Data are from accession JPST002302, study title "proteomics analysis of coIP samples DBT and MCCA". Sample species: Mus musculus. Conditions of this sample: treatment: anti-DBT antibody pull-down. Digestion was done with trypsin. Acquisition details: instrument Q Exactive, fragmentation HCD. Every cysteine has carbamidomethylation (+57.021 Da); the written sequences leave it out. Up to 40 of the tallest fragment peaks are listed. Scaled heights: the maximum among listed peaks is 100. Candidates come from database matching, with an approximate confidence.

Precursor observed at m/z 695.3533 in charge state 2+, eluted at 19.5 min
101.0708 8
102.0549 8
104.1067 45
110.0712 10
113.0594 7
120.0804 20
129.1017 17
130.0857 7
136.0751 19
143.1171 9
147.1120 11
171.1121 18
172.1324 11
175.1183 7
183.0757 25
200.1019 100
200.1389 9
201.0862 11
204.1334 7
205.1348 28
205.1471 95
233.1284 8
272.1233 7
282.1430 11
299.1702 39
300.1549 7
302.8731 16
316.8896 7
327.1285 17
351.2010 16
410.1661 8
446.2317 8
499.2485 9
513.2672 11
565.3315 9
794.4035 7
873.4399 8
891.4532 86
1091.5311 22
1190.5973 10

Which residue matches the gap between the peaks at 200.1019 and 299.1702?
A gap of 99.0683 fits valine (V), residue mass 99.0684.

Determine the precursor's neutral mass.
1388.692 Da, from (m/z − 1.00728) × 2.

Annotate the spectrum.
200.10: b2
891.45: y9
299.17: b3
183.08: b2-NH3
1091.53: y11
120.08: immonium F
171.11: int. VA
327.13: int. PGGD
129.10: y1-H2O
351.20: y3
147.11: y1
201.09: int. AQ(+0.98)
282.14: b3-NH3
1190.60: y12
143.12: int. VA-CO
565.33: y5
499.25: b5
101.07: immonium Q
446.23: y9^2+
873.44: y9-H2O
204.13: y2
300.15: int. VAQ(+0.98)
130.09: y1-NH3
794.40: y8

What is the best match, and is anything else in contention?
AQVAQ(+0.98)PGGDTIFGK (prob. 98%)

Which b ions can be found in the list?
b2, b3 and b5.

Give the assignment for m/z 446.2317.
Peak at m/z 446.2317, assigned y9^2+: the last 9 residues (PGGDTIFGK), charge 2+.